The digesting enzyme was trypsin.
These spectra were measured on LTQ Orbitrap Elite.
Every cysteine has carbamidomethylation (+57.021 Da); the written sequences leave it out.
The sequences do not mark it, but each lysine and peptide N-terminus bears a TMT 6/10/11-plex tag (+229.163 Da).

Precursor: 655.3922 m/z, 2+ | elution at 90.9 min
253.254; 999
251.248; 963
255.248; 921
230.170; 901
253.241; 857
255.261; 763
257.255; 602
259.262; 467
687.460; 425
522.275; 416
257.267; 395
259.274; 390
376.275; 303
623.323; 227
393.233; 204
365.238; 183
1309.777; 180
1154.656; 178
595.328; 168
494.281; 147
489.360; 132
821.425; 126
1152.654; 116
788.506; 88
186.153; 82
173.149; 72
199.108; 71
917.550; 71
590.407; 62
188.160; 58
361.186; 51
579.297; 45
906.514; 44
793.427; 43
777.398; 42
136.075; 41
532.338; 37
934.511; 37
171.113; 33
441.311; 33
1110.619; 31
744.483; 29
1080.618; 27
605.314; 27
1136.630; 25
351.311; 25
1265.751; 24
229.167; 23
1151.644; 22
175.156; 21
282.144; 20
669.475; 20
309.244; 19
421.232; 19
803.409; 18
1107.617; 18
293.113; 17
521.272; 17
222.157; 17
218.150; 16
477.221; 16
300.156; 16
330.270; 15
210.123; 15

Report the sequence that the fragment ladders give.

Precursor neutral mass is 1308.770 Da (m/z 655.3922, charge state 2+).

We read the y series from the C-terminus, starting from water plus a proton (19.018):
y1 376.275: +357.257 = K(+229.16)
y2 489.360: +113.085 = L/I
y3 590.407: +101.047 = T
y4 687.460: +97.053 = P
y5 788.506: +101.046 = T
y6 917.550: +129.044 = E
Remaining mass between the last y ion and MH+: 392.23 = Y with the terminal +229.16

b series, read from the N-terminus, beginning at a proton (1.007):
b1 393.233: +392.226 = Y with the terminal +229.16
b2 522.275: +129.042 = E
b3 623.323: +101.048 = T
b5 821.425: +198.102 = a gap (could be P + T, in either order)
b6 934.511: +113.086 = L/I
The last b ion falls 357.26 short of MH+ minus water, which corresponds to K(+229.16)

The sequence assigned to this spectrum is YETPTIK, and its computed mass is 1308.769 Da. Caveat: nothing in these steps tells L from I.

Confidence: 99%
Peak identities:
* 136.075 = imm. Y
* 230.170 = intact tag
* 282.144 = internal-TPT-H2O
* 300.156 = internal-TPT
* 365.238 = a1
* 376.275 = y1
* 393.233 = b1
* 489.360 = y2
* 494.281 = a2
* 522.275 = b2
* 590.407 = y3
* 595.328 = a3
* 605.314 = b3-H2O
* 623.323 = b3
* 687.460 = y4
* 788.506 = y5
* 793.427 = a5
* 803.409 = b5-H2O
* 821.425 = b5
* 906.514 = a6
* 917.550 = y6
* 934.511 = b6
* 1309.777 = p